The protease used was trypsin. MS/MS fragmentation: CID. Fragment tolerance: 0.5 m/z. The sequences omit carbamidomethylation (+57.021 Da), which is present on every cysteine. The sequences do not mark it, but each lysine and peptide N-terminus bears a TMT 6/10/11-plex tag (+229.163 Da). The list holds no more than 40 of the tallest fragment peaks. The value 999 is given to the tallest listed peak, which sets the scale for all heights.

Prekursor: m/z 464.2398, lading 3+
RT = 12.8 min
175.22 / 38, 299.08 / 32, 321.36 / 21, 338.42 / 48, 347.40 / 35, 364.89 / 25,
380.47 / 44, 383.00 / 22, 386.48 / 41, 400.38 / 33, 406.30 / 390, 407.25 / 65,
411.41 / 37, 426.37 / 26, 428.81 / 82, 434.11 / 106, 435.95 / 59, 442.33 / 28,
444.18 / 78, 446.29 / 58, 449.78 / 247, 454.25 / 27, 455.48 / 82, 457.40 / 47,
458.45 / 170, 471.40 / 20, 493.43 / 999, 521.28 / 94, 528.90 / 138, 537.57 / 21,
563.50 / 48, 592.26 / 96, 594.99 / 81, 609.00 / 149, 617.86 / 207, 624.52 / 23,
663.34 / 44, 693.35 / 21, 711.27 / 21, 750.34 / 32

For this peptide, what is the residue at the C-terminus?
Residue: arginine (R).

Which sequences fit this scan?
RGPTSAADACR
Confidence: near certain, 99%

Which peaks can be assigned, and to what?
b8++ (493.43), y3 (406.30), prec-H2O+++ (458.45), b10++ (609.00), b9++ (528.90), y5 (592.26), y4 (521.28), y3 M+1 (407.25), b7++ (435.95), y6 (663.34), b1 (386.48), y1 (175.22), b6++ (400.38), y7 (750.34), b5++ (364.89), b4-NH3 (624.52), b4++ (321.36)

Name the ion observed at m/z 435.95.
The peak at m/z 435.95 is b7++: the first 7 residues (RGPTSAA), charge 2+.